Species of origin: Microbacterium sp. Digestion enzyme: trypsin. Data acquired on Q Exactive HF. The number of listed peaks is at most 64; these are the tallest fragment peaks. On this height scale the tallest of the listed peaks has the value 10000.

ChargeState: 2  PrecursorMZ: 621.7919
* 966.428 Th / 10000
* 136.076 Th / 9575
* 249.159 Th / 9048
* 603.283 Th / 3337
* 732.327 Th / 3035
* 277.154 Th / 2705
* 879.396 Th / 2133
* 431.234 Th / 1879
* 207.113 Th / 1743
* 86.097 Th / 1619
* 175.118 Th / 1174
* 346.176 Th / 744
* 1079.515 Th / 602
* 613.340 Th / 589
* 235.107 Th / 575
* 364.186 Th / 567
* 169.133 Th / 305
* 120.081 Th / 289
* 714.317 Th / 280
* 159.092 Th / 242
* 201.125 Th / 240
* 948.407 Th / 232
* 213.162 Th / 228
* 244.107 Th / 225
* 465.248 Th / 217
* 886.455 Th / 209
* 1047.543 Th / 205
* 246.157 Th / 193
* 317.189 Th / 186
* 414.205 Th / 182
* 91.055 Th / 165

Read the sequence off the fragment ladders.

The precursor at m/z 621.7919, charge 2+, has a neutral mass of 1241.569 Da.

y ions read from the C-terminal end; the starting point is water plus a proton (19.018):
y1 175.118: +156.100 = R
y2 246.157: +71.039 = A
y3 317.189: +71.032 = A
y4 431.234: +114.045 = N
y6 603.283: +172.049 = tentatively D + G, order unknown
y7 732.327: +129.044 = E
y8 879.396: +147.069 = F
y9 966.428: +87.032 = S
y10 1079.515: +113.087 = L/I
From the final y ion to the whole peptide (MH+): 163.06 = Y

Beginning at a proton (1.007), read the b ions from the N-terminus:
b2 277.154: +276.147 = tentatively L/I + Y, order unknown
b3 364.186: +87.032 = S

Sequence with mass gaps: YLSFE[172.049]NAAR. L is written for L/I.

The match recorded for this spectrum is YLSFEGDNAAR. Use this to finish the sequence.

172.049 = GD (calculated 172.048)
The whole peptide comes to 1241.568 Da, against 1241.569 measured.

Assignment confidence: 0.99
Labelled peaks: {"y9": 966.428, "imm Y": 136.076, "a2": 249.159, "y6": 603.283, "y7": 732.327, "b2": 277.154, "y8": 879.396, "y4": 431.234, "int. SF-CO": 207.113, "imm L/I": 86.097, "y1": 175.118, "b3-H2O": 346.176, "y10": 1079.515, "int. SF": 235.107, "b3": 364.186, "imm F": 120.081, "y7-H2O": 714.317, "int. LS": 201.125, "y9-H2O": 948.407, "y2": 246.157, "y3": 317.189, "y4-NH3": 414.205}